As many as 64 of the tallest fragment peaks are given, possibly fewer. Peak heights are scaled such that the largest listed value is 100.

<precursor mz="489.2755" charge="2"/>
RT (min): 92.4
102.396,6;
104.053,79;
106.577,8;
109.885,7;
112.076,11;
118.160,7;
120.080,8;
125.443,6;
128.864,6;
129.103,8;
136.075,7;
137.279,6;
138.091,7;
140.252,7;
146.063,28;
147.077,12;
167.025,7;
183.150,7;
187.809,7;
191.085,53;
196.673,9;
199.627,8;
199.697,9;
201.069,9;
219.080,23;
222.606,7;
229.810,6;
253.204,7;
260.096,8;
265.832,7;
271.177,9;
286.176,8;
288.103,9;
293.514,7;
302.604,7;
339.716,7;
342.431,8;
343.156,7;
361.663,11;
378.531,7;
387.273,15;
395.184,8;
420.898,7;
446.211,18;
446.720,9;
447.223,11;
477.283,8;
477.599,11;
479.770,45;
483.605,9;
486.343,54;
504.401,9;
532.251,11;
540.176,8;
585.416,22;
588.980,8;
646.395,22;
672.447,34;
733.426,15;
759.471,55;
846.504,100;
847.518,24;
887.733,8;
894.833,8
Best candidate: MSSSVVVRL (firm, 99%)
Formula: C41H76N12O13S
Precursor mass error: -1.1 ppm
Matched intensity: 48%
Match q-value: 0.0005
Protein match: Bridge-like lipid transfer protein family member 3B (BLTP3B, A0JNW5)
Protein's organism: Homo sapiens
Labelled peaks: y3 (387.273); y4 (486.343); y5 (585.416); y6 (672.447); y7 (759.471); y8 (846.504); b2 (219.080); y2-NH3 (271.177); b2-H2O (201.069); b3-H2O (288.103); a2 (191.085); internal-SVV (286.176); imm M (104.053)

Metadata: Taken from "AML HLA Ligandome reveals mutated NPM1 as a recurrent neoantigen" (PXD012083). Material from Homo sapiens was analysed. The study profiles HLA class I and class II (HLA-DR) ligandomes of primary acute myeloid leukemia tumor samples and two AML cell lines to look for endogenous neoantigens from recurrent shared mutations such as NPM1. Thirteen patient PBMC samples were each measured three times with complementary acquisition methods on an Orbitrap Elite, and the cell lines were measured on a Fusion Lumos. Conditions of this sample: material: peripheral blood mononuclear cells; clinical group: acute myeloid leukemia; extract: HLA-bound peptides (immunoprecipitation). Measurement was carried out with no protease digestion. Precursors were fragmented using HCD.